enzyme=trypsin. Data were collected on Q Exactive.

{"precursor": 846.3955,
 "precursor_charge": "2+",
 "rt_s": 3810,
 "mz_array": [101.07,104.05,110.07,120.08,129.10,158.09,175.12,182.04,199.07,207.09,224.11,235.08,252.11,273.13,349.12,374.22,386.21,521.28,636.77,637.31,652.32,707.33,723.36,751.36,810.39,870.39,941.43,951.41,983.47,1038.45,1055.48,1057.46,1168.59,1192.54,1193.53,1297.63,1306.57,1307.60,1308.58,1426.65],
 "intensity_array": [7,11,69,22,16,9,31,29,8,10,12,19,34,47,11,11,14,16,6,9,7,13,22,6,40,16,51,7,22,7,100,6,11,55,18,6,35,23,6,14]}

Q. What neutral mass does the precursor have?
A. 1690.776 Da, which is the difference m/z − 1.00728 multiplied by 2.

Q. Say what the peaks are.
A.
101.07 Q immonium
104.05 M immonium
110.07 H immonium
120.08 F immonium
158.09 y1-NH3
175.12 y1
224.11 int. NH-CO
252.11 int. NH
273.13 b2
374.22 y3
386.21 b3
521.28 y4
637.31 b5
652.32 y5
723.36 y6
751.36 b6
810.39 y7
941.43 y8
951.41 b8-H2O
1038.45 y9-NH3
1055.48 y9
1192.54 y10
1306.57 y11

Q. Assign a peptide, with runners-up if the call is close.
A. {"[+42.0106]-MVINHNMSAMFAQR": "very strong, 99%"}

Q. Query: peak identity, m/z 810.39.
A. That peak, m/z 810.39, is y7: the last 7 residues (SAMFAQR), charge 1+.

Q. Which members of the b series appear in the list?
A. b2, b3, b5 and b6.

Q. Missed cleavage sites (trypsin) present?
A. No site was missed.

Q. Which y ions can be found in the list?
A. y1, y3, y4, y5, y6, y7, y8, y9, y10 and y11.